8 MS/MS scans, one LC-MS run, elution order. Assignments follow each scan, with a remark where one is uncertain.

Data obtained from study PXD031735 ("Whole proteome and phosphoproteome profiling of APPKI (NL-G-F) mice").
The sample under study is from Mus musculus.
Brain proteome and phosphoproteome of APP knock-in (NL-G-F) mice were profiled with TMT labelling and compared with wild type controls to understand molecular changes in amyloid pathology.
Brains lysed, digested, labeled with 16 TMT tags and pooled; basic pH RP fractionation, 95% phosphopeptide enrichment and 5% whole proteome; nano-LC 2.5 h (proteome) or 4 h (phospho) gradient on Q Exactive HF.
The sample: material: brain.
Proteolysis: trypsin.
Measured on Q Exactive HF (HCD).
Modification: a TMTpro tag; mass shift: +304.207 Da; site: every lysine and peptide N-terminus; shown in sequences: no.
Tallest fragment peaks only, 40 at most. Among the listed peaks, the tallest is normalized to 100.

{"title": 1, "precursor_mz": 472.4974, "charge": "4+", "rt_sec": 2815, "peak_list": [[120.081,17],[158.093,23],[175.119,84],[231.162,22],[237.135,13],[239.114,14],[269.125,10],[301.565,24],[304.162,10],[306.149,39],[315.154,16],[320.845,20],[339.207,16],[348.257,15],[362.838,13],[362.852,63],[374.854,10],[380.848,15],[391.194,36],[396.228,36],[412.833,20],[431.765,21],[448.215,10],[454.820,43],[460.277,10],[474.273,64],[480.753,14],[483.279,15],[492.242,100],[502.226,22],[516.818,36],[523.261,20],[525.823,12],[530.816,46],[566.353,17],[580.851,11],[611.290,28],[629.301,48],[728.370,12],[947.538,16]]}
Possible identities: {"RFS[Phospho]NVGLVHTSER picked at isotope +1": 0.99}
Matched intensity: 62%
Matched peaks: [(120.08, "Imm-F"), (158.09, "y1-NH3"), (175.12, "y1"), (231.16, "b1++"), (237.14, "internal-VH"), (239.11, "internal-HT"), (304.16, "y2"), (306.15, "y5-H2O++"), (315.15, "y5++"), (339.21, "b3-H3PO4++"), (391.19, "y3"), (396.23, "b4-H3PO4++"), (474.27, "b6-H3PO4++"), (492.24, "y4"), (523.26, "b6++"), (530.82, "b7-H3PO4++"), (611.29, "y5-H2O"), (629.30, "y5"), (728.37, "y6"), (947.54, "b6-H3PO4")]

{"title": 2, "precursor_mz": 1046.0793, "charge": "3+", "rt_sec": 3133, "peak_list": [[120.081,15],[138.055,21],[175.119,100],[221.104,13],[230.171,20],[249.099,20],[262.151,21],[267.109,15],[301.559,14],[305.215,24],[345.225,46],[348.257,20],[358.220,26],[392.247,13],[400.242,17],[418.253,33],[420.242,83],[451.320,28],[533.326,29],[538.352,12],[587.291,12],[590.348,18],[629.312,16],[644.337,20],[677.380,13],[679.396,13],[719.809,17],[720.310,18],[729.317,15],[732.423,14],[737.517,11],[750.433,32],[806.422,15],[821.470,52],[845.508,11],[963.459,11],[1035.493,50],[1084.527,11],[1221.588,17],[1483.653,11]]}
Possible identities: {"DIGSENDFADDEHS[Phospho]TFEDNDS[Phospho]RR picked at isotope +1": 0.55, "DIGSENDFADDEHST[Phospho]FEDNDS[Phospho]RR picked at isotope +1": 0.35}
Matched peaks, taking the likeliest candidate: [(120.08, "Imm-F"), (175.12, "y1"), (249.10, "internal-EH-H2O"), (267.11, "internal-EH"), (305.22, "whole tag"), (392.25, "a1"), (400.24, "y3-H3PO4"), (420.24, "b1"), (533.33, "b2"), (590.35, "b3"), (629.31, "y5-H3PO4"), (677.38, "b4"), (806.42, "b5"), (1035.49, "b7"), (1483.65, "b11")]

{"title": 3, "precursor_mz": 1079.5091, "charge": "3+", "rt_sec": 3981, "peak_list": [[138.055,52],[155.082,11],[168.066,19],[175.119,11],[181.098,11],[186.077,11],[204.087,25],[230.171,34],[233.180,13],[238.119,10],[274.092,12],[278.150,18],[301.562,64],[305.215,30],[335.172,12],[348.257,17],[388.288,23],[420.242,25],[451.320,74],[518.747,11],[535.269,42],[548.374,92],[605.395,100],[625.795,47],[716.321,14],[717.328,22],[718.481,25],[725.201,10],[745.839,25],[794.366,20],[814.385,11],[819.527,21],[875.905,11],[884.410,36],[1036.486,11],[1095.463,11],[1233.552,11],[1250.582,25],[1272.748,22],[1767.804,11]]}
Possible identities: {"DDERSEVDGGS[Phospho]GPPT[Phospho]PGPTTTLGPK picked at isotope +1": 0.95}
Matched intensity: 59%
Matched peaks: [(155.08, "internal-GP"), (305.22, "whole tag"), (420.24, "b1"), (451.32, "y1"), (518.75, "b6++"), (535.27, "b2"), (548.37, "y2"), (605.40, "y3"), (625.80, "b8++"), (717.33, "b11-H3PO4++"), (718.48, "y4"), (745.84, "b12-H3PO4++"), (794.37, "b13-H3PO4++"), (819.53, "y5"), (1036.49, "b6"), (1233.55, "b8-NH3"), (1250.58, "b8"), (1272.75, "y10")]

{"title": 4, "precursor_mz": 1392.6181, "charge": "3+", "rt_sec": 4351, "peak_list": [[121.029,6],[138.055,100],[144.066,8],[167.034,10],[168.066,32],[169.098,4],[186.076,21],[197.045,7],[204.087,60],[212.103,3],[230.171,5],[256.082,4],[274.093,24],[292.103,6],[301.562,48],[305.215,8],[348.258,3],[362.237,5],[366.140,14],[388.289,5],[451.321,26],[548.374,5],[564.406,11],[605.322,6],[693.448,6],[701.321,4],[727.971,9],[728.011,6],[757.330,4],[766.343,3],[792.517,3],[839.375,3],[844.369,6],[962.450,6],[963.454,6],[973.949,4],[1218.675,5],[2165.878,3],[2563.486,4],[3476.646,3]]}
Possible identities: {"GQDNQDSSHQESSLQQEAGEDSVS[Phospho]S[Phospho]GETVELK picked at isotope +2": 0.05, "GQDNQDSSHQESSLQQEAGEDS[Phospho]VSS[Phospho]GETVELK picked at isotope +2": 0.05, "GQDNQDSSHQESSLQQEAGEDSVS[Phospho]SGET[Phospho]VELK picked at isotope +2": 0.05, "GQDNQDSSHQES[Phospho]SLQQEAGEDSVSS[Phospho]GETVELK picked at isotope +2": 0.05}
Matched peaks, taking the likeliest candidate: [(305.22, "whole tag"), (362.24, "b1"), (451.32, "y1"), (564.41, "y2"), (605.32, "b3"), (693.45, "y3"), (701.32, "b10++"), (757.33, "b11-NH3++"), (792.52, "y4"), (962.45, "b6"), (963.45, "b6 M+1")]

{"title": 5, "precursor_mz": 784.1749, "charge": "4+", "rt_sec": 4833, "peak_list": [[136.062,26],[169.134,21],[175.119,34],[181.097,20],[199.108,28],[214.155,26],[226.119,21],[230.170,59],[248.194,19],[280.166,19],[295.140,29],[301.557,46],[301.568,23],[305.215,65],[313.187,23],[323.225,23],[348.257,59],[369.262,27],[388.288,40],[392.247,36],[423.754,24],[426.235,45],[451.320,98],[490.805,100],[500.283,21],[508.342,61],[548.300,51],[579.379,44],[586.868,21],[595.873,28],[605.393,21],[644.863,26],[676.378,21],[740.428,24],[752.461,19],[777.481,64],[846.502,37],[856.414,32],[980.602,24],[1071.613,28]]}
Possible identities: {"SSS[Phospho]PLPTVQLHPQS[Phospho]PTAGKK picked at isotope +1": 0.70, "SS[Phospho]SPLPTVQLHPQS[Phospho]PTAGKK picked at isotope +1": 0.05}
Matched peaks, taking the likeliest candidate: [(305.22, "whole tag"), (392.25, "b1"), (451.32, "y1"), (548.30, "b3-H3PO4"), (605.39, "y6++"), (752.46, "y9-H3PO4++"), (856.41, "b5")]

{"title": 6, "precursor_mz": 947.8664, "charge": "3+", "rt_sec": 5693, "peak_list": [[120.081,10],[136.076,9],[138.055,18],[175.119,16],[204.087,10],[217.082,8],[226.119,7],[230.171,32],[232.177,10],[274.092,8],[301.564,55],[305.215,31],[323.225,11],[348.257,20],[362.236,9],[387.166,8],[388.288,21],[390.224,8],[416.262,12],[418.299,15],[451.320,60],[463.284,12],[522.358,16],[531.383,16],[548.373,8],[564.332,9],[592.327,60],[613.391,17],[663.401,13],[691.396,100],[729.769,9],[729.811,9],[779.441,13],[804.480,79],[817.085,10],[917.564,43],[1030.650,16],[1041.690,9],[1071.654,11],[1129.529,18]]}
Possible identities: {"GTEVIIITTDTS[Phospho]PSGTKK picked at isotope +1": 0.45, "GTEVIIITT[Phospho]DTSPSGTKK picked at isotope +1": 0.20, "GTEVIIITTDT[Phospho]SPSGTKK picked at isotope +1": 0.15, "GTEVIIIT[Phospho]TDTSPSGTKK picked at isotope +1": 0.15}
Matched peaks, taking the likeliest candidate: [(217.08, "internal-TD"), (305.22, "whole tag"), (362.24, "b1"), (451.32, "y1"), (463.28, "b2"), (564.33, "a3"), (592.33, "b3"), (613.39, "y6++"), (663.40, "a4"), (691.40, "b4"), (804.48, "b5"), (917.56, "b6"), (1030.65, "b7"), (1041.69, "y4")]

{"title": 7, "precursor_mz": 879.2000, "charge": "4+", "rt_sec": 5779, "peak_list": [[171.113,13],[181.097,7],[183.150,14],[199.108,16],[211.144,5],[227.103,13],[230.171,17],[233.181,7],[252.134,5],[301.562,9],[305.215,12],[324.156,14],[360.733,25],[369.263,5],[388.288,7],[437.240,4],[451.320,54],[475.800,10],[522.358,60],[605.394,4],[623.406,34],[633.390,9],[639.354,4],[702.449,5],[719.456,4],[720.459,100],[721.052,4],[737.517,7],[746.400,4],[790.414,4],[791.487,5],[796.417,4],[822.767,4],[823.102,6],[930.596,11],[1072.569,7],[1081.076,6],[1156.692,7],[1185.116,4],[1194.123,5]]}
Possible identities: {"KGSS[Phospho]EES[Phospho]VDEDRGLVPEPLPTAK picked at isotope +1": 0.45, "KGS[Phospho]SEES[Phospho]VDEDRGLVPEPLPTAK picked at isotope +1": 0.40}
Matched peaks, taking the likeliest candidate: [(171.11, "internal-GL"), (181.10, "internal-PT-H2O"), (183.15, "internal-PL-CO"), (199.11, "internal-PT"), (211.14, "internal-PL"), (227.10, "internal-PE"), (305.22, "whole tag"), (324.16, "internal-PEP"), (360.73, "y4++"), (369.26, "b1++"), (437.24, "internal-PEPL"), (451.32, "y1"), (475.80, "b4-H3PO4++"), (522.36, "y2"), (605.39, "y3-H2O"), (623.41, "y3"), (702.45, "y4-H2O"), (720.46, "y4"), (737.52, "b1"), (791.49, "y12++"), (930.60, "y6"), (1156.69, "y8")]

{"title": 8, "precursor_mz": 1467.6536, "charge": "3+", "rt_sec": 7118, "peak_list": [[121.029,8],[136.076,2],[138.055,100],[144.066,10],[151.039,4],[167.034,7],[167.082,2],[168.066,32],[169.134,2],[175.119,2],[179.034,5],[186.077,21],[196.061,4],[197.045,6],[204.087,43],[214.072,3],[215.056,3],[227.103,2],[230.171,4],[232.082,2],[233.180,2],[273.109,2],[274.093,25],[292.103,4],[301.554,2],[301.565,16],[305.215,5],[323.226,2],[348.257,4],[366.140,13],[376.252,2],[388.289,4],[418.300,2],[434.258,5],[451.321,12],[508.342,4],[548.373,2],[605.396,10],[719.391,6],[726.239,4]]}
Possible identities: no reliable match